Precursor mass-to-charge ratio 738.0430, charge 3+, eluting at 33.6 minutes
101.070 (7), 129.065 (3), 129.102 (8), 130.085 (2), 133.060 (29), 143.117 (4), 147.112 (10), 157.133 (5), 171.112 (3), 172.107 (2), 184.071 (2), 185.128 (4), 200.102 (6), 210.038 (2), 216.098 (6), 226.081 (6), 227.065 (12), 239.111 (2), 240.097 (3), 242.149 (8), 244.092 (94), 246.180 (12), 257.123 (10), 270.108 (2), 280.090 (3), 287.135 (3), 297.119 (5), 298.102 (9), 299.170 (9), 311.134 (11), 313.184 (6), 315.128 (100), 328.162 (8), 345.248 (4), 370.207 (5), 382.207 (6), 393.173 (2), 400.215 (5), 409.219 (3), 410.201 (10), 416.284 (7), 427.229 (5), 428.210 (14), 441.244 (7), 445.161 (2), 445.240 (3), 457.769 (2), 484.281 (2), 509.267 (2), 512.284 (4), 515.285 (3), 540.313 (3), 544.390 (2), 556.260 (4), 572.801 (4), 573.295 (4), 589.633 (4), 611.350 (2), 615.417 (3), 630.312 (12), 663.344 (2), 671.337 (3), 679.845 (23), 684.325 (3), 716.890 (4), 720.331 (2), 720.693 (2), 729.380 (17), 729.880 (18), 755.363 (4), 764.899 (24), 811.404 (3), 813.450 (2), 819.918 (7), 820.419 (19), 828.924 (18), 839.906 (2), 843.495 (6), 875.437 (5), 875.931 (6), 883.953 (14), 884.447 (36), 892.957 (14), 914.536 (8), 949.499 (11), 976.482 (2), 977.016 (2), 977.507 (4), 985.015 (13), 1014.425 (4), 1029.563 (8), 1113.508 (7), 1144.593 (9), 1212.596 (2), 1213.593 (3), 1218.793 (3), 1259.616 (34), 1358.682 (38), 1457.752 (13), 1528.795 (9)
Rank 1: DQALQQAVVDDDANNAKAVVK
How sure: very strong
PTMs: none | Mass error: -2.7 ppm | Explained intensity: 83% | Protein's organism: Homo sapiens | Observed mass: 2211.107 Da | Order not fixed by the main ion series: D1-Q2, A16-K17
Matched peaks: 101.070: imm(Q), 129.102: y1-H2O, 130.085: y1-NH3, 143.117: int(AV-CO), 147.112: y1, 157.133: int(AL-CO), 171.112: int(AV), 172.107: int(QA-CO), 185.128: int(AL), 200.102: int(QA), 216.098: a2, 226.081: b2-H2O, 227.065: b2-NH3, 242.149: int(LQ), 244.092: b2, 246.180: y2, 257.123: int(QQ), 287.135: a3, 297.119: b3-H2O, 298.102: b3-NH3, 299.170: int(QAV), 313.184: int(QAL), 315.128: b3, 328.162: int(QQA), 345.248: y3, 370.207: int(LQQ), 400.215: a4, 410.201: b4-H2O, 416.284: y4, 427.229: int(QQAV), 428.210: b4, 441.244: int(QALQ), 457.769: y9(2+), 515.285: y10(2+), 572.801: y11(2+), 615.417: y6, 630.312: y12(2+), 671.337: y13-NH3(2+), 679.845: y13(2+), 684.325: b6, 729.380: y14(2+), 729.880: y14(2+)+i, 755.363: b7, 764.899: y15(2+), 819.918: y16-H2O(2+), 820.419: y16-NH3(2+), 828.924: y16(2+), 843.495: y8, 883.953: y17-H2O(2+), 884.447: y17-NH3(2+), 892.957: y17(2+), 914.536: y9, 949.499: y18(2+), 985.015: y19(2+), 1029.563: y10, 1144.593: y11, 1259.616: y12, 1358.682: y13, 1457.752: y14, 1528.795: y15

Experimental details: Sample: Homo sapiens. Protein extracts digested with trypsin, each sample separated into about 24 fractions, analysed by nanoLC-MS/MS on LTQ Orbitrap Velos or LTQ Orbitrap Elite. For these spectra the fragmentation method was HCD.